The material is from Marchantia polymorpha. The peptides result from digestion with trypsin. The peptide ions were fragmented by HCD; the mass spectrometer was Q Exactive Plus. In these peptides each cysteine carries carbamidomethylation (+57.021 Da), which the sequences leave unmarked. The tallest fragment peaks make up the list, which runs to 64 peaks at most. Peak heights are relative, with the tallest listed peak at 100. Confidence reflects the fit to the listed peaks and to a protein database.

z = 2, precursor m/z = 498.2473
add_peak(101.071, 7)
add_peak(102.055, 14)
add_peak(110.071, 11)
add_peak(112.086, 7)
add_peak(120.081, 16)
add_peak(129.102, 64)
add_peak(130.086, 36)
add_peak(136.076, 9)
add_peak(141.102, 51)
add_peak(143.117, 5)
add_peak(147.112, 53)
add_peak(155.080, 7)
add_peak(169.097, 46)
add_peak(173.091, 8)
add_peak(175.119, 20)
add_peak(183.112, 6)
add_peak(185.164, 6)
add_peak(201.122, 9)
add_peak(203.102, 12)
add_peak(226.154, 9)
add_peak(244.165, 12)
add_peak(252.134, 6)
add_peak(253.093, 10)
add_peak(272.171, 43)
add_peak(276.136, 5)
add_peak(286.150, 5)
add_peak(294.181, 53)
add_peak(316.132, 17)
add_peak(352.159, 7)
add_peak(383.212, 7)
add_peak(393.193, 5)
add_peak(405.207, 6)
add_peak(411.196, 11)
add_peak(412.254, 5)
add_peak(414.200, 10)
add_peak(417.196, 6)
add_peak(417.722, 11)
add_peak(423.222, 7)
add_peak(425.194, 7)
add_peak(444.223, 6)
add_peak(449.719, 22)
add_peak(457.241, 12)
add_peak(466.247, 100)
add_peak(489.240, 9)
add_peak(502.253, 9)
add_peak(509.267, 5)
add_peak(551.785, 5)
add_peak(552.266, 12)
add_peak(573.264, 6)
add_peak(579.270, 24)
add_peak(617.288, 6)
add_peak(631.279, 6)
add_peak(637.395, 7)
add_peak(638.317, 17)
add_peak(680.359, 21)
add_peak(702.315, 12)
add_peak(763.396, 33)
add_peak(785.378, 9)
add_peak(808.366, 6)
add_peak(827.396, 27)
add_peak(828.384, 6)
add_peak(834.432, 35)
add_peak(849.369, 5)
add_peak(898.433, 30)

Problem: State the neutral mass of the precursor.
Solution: Evaluating 2 × (m/z − 1.00728) gives 994.480 Da.

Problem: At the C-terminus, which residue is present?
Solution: It is lysine (K).

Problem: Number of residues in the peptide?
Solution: 8 amino acid residues.

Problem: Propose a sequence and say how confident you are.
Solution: PAM(ox)KEEFK
Reliability: very strong

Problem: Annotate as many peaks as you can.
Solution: 102.055 [imm. E] | 120.081 [imm. F] | 129.102 [y1-H2O] | 130.086 [y1-NH3] | 141.102 [a2] | 147.112 [y1] | 169.097 [b2] | 252.134 [b3-CH4SO] | 276.136 [int M(ox)K] | 294.181 [y2] | 316.132 [b3] | 405.207 [y3-H2O] | 414.200 [y6²⁺] | 417.722 [y7-CH4SO²⁺] | 423.222 [y3] | 425.194 [b7²⁺] | 444.223 [b4] | 449.719 [y7²⁺] | 466.247 [p-CH4SO²⁺] | 489.240 [p-H2O²⁺] | 509.267 [b5-CH4SO] | 552.266 [y4] | 573.264 [b5] | 638.317 [b6-CH4SO] | 680.359 [y5] | 702.315 [b6] | 763.396 [y6-CH4SO] | 785.378 [b7-CH4SO] | 827.396 [y6] | 834.432 [y7-CH4SO] | 849.369 [b7] | 898.433 [y7]

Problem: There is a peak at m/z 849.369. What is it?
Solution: The peak at m/z 849.369 is assigned to b7, which represents the first 7 residues (PAMKEEF), charge 1+.

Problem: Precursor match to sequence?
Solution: The m/z should be 498.2470 in theory, so the error is +0.7 ppm.

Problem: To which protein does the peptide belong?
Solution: Large ribosomal subunit protein uL5c (AXG93_3256s1100, A0A176VLP2), residues 98 to 105.